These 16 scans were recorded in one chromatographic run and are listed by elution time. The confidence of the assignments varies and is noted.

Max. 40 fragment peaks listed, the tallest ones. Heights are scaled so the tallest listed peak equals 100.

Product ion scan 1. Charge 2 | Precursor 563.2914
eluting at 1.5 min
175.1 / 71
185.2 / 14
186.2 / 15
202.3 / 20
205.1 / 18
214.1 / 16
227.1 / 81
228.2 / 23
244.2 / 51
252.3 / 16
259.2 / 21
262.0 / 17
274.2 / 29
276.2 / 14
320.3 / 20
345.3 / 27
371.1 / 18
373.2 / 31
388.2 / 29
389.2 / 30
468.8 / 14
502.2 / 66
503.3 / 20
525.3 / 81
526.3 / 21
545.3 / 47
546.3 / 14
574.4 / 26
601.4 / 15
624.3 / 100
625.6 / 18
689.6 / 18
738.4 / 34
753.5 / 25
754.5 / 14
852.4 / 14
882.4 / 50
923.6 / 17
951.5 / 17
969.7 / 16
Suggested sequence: SREEVHNVR (prob. 99%)
Marked peaks: 175.1 y1, 227.1 b2-NH3, 244.2 b2, 274.2 y2, 371.1 y3-NH3, 373.2 b3, 388.2 y3, 502.2 b4, 503.3 b4 isotope, 525.3 y4, 526.3 y4 isotope, 601.4 b5, 624.3 y5, 738.4 b6, 753.5 y6, 754.5 y6 isotope, 852.4 b7, 882.4 y7, 951.5 b8

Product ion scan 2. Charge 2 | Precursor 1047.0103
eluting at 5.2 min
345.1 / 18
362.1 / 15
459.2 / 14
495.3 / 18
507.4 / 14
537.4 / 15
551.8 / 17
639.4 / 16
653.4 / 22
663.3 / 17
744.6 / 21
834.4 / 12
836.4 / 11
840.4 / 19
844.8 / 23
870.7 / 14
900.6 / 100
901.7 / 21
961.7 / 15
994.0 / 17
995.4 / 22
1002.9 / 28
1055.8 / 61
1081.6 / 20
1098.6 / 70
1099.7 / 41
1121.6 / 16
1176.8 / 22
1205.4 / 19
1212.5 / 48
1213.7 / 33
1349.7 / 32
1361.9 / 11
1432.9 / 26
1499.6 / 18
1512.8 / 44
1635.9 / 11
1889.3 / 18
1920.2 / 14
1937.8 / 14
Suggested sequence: GASSRPTSHNPTPAASQPSSR (prob. 90%)
Marked peaks: 459.2 b5, 639.4 b7-H2O, 744.6 b8, 900.6 y9, 901.7 y9 isotope, 995.4 b10, 1081.6 y11-NH3, 1098.6 y11, 1099.7 y11 isotope, 1176.8 b12-NH3, 1212.5 y12, 1213.7 y12 isotope, 1349.7 y13, 1361.9 b14, 1432.9 b15

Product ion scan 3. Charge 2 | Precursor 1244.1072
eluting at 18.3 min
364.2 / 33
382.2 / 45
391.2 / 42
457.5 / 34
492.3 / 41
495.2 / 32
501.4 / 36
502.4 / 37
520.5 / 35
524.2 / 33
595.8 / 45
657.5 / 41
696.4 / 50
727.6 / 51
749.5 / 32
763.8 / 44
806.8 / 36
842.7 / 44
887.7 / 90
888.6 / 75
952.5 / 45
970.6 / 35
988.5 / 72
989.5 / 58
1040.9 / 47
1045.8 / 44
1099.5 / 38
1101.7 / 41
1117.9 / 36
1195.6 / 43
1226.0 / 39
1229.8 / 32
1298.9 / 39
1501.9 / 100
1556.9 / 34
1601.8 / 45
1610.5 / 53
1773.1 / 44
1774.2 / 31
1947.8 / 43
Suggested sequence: AAQQAASSSGQGQQAQTPTGIKDEK (prob. 60%)
Marked peaks: 391.2 y3, 887.7 y8, 970.6 b11-NH3 or y9-H2O, 988.5 y9, 1773.1 y17, 1774.2 y17 isotope

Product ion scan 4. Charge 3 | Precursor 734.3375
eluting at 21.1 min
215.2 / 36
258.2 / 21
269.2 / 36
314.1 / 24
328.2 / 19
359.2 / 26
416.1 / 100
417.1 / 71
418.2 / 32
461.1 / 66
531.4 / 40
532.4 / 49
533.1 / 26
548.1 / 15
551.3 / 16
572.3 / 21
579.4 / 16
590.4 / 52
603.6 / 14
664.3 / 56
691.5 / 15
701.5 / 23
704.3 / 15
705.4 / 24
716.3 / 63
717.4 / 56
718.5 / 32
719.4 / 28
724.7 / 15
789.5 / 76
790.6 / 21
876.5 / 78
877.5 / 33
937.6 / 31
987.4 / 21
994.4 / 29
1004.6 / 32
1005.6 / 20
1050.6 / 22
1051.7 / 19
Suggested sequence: TLVSM(ox)HHDLM(ox)QSAQEGQEK (prob. 99%)
Marked peaks: 215.2 b2, 461.1 y4, 572.3 y5-H2O, 590.4 y5, 718.5 y6, 789.5 y7, 790.6 y7 isotope, 876.5 y8, 877.5 y8 isotope, 937.6 b8, 994.4 y17++, 1004.6 y9, 1005.6 y9 isotope, 1050.6 b9 or y18++

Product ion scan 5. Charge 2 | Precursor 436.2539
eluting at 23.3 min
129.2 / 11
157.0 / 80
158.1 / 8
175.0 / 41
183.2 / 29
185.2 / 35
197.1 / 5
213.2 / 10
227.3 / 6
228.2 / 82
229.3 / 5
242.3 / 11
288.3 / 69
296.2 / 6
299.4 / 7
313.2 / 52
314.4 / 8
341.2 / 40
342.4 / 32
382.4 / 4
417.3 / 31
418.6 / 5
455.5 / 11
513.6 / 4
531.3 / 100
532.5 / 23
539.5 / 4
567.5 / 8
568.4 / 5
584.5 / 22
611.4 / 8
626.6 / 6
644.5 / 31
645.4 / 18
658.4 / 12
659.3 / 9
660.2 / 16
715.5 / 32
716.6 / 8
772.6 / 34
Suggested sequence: VGALNELR (prob. 99%)
Marked peaks: 129.2 a2, 157.0 b2, 175.0 y1, 228.2 b3, 288.3 y2, 341.2 b4, 417.3 y3, 455.5 b5, 531.3 y4, 532.5 y4 isotope, 567.5 b6-NH3, 584.5 b6, 626.6 y5-H2O, 644.5 y5, 715.5 y6, 716.6 y6 isotope, 772.6 y7

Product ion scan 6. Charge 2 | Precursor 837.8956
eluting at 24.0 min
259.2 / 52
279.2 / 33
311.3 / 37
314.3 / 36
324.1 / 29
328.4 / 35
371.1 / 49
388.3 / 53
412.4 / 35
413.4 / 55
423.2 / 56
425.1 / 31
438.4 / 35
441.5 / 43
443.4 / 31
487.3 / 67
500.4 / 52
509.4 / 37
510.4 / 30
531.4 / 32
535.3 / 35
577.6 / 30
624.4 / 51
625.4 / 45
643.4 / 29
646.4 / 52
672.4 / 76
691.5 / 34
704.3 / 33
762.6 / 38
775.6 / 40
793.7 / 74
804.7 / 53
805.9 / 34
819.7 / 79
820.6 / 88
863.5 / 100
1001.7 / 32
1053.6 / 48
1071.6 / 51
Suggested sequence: EM(ox)EVVAHTYLDSHK (prob. 90%)
Marked peaks: 259.2 b2-H2O, 371.1 y3, 388.3 b3-H2O, 487.3 b4-H2O, 762.6 y6, 863.5 y7, 1071.6 y9

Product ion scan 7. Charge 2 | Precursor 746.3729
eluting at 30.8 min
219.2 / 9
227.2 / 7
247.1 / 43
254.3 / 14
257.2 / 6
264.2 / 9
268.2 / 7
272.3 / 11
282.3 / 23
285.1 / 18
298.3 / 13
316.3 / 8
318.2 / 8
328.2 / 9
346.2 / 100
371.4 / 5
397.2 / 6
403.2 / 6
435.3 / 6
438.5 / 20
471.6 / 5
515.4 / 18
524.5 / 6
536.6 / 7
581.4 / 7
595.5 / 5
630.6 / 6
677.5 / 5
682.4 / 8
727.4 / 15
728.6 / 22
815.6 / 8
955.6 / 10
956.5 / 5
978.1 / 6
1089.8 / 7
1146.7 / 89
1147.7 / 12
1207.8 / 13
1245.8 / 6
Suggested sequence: M(ox)VVPSM(ox)ANQVIDR (prob. 90%)
Marked peaks: 219.2 a2, 247.1 b2, 272.3 y2-H2O, 318.2 a3, 328.2 b3-H2O, 346.2 b3, 403.2 y3, 630.6 y5, 677.5 b6, 727.4 y6-NH3, 815.6 y7, 1089.8 b10, 1146.7 y10, 1147.7 y10 isotope, 1245.8 y11

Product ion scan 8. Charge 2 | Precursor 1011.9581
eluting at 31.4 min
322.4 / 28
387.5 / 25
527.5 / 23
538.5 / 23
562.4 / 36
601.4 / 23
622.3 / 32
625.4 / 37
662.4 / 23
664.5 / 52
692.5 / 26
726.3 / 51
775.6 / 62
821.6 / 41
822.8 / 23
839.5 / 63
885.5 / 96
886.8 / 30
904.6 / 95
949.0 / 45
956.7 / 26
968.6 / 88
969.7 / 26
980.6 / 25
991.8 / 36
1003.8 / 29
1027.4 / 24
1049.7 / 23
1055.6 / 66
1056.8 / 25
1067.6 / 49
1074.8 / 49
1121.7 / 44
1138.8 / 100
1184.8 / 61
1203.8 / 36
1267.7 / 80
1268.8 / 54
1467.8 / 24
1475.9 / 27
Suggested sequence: IASEM(ox)AHEAVELTSSEM(ox)R (prob. 99%)
Marked peaks: 322.4 y2, 538.5 y4, 601.4 b6-H2O, 625.4 y5, 726.3 y6, 839.5 y7, 885.5 b8, 956.7 b9, 968.6 y8, 969.7 y8 isotope, 1049.7 y9-H2O, 1055.6 b10, 1067.6 y9, 1138.8 y10, 1184.8 b11, 1267.7 y11, 1268.8 y11 isotope, 1467.8 b14-H2O, 1475.9 y13

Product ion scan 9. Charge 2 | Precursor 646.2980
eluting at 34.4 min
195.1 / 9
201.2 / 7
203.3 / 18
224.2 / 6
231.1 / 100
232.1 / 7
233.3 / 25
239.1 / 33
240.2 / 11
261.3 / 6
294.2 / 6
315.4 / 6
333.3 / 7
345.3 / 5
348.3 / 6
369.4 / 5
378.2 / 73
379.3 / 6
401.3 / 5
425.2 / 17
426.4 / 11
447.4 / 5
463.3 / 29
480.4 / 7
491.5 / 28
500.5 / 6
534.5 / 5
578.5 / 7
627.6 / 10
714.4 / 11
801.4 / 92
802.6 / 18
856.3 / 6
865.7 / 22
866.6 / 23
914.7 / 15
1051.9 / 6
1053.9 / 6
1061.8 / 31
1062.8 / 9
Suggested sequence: TEFISSM(ox)EGFK (prob. 99%)
Marked peaks: 203.3 a2, 231.1 b2, 294.2 y2, 333.3 y3-H2O, 378.2 b3, 379.3 b3 isotope, 401.3 y7++, 463.3 y4-NH3 or a4, 480.4 y4, 491.5 b4, 578.5 b5, 627.6 y5, 714.4 y6, 801.4 y7, 802.6 y7 isotope, 914.7 y8, 1061.8 y9, 1062.8 y9 isotope

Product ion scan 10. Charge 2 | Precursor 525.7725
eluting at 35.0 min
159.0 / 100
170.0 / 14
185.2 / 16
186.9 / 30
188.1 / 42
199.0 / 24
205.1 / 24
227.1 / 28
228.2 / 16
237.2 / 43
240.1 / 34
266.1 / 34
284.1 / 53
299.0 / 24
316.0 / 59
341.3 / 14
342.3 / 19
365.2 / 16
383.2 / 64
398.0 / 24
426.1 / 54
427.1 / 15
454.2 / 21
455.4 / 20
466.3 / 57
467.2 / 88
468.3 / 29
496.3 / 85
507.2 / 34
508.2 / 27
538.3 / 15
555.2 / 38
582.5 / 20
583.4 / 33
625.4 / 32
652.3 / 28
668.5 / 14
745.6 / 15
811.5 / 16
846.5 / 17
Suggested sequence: (pyro)-QQWEIVHK (prob. 99%)
Marked peaks: 159.0 W immonium, 240.1 b2, 266.1 y2-H2O, 284.1 y2, 365.2 y3-H2O, 383.2 y3, 426.1 b3, 427.1 b3 isotope, 496.3 y4, 555.2 b4, 625.4 y5, 811.5 y6

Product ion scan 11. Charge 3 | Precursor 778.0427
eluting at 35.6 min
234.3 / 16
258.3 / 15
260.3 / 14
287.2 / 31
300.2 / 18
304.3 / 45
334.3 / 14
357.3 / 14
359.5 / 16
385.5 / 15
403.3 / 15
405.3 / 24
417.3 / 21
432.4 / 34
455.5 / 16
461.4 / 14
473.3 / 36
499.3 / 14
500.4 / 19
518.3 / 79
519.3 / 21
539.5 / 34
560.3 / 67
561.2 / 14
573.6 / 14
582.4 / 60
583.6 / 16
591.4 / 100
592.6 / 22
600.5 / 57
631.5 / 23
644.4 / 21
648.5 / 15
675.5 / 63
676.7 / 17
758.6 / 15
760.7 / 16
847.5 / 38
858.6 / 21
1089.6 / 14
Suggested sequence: VLSQATPAM(ox)AGEAELATDQQER (prob. 90%)
Marked peaks: 300.2 b3, 304.3 y2, 432.4 y3, 499.3 b5, 560.3 y4, 561.2 y4 isotope, 582.4 b6-H2O, 583.6 b6-H2O isotope, 600.5 b6, 675.5 y5, 676.7 y5 isotope, 847.5 y7, 1089.6 y9

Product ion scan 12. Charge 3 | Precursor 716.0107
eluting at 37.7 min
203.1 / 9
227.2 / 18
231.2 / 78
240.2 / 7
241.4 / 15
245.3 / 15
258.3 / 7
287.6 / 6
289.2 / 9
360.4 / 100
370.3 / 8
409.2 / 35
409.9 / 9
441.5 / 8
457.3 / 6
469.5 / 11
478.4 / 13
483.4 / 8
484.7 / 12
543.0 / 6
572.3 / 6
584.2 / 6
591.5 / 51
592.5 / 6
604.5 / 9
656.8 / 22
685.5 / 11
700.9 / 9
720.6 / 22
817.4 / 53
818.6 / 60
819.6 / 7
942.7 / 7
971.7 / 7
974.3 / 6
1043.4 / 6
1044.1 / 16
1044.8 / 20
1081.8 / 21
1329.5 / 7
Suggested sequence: TEEPFIEKEPEPELESSR (prob. 99%)
Marked peaks: 231.2 b2, 245.3 y2-NH3, 360.4 b3, 457.3 b4, 478.4 y4, 591.5 y5, 592.5 y5 isotope, 604.5 b5, 656.8 b11-H2O++, 720.6 y6, 818.6 a7

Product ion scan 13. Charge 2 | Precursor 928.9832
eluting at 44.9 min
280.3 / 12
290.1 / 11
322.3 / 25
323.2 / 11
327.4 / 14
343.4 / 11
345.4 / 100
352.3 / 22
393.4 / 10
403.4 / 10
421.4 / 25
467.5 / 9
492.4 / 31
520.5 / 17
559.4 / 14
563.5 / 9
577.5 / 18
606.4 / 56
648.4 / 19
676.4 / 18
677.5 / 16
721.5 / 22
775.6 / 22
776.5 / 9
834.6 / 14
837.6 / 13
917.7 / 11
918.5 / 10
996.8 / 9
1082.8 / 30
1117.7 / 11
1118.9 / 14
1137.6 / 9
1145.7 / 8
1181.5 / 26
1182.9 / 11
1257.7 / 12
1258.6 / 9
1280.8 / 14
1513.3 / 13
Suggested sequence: AALPSHVVTM(ox)LDNFPTK (prob. 99%)
Marked peaks: 327.4 y3-H2O, 345.4 y3, 492.4 y4, 559.4 b6-H2O, 577.5 b6, 606.4 y5, 676.4 b7, 721.5 y6, 775.6 b8, 776.5 b8 isotope, 834.6 y7, 1280.8 y11

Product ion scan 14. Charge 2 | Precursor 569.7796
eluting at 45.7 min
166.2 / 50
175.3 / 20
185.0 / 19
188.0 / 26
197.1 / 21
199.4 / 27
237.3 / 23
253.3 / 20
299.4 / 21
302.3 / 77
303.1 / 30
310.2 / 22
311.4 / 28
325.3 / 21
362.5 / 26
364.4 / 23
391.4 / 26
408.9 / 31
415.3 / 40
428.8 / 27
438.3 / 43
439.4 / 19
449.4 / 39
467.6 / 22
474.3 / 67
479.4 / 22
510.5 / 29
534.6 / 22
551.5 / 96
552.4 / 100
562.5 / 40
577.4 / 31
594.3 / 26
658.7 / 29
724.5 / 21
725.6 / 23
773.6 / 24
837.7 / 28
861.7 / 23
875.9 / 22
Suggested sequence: SDVIFWESR (prob. 95%)
Marked peaks: 175.3 y1 or a2, 302.3 b3, 391.4 y3, 415.3 b4, 562.5 b5, 577.4 y4, 724.5 y5

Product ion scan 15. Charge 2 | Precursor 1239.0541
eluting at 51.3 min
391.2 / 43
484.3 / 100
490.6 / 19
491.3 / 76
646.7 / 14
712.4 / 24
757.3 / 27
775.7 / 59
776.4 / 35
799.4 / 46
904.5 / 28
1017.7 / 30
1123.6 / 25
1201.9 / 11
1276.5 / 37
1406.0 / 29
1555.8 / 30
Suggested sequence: SSVPSPSDWEEDGSLEEGVVDTR (prob. 90%)
Marked peaks: 391.2 y3, 490.6 y4, 646.7 y6, 757.3 b8, 775.7 y7, 904.5 y8, 1017.7 y9, 1201.9 b11, 1276.5 y12, 1406.0 y13, 1555.8 b15-H2O

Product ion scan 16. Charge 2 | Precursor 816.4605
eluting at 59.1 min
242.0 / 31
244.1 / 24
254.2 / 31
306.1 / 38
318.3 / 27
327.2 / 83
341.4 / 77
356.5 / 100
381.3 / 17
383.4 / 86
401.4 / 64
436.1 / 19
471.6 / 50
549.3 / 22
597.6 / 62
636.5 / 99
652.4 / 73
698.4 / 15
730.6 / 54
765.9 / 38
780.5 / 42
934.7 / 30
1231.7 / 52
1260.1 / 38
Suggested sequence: LLELQTFGTNNLLR (prob. 90%)
Marked peaks: 356.5 b3, 383.4 y3-H2O, 401.4 y3, 597.6 b5, 698.4 b6, 730.6 y6, 934.7 y8, 1231.7 b11

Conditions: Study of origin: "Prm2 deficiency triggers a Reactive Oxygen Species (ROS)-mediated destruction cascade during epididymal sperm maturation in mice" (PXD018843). The sample material stems from Mus musculus. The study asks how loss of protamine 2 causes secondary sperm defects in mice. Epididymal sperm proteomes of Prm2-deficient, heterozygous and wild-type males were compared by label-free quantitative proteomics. Sperm lysed in RIPA with DTT; SDS-PAGE, lanes cut into 12 fractions, in-gel tryptic digestion; nanoAcquity LC on HSS-T3 C18 column coupled to LTQ Orbitrap Elite; label-free quantification. Digestion enzyme: trypsin. How were the spectra acquired? On LTQ Orbitrap Elite, using CID. Fragments were measured at unit resolution, so match them within 0.5 m/z.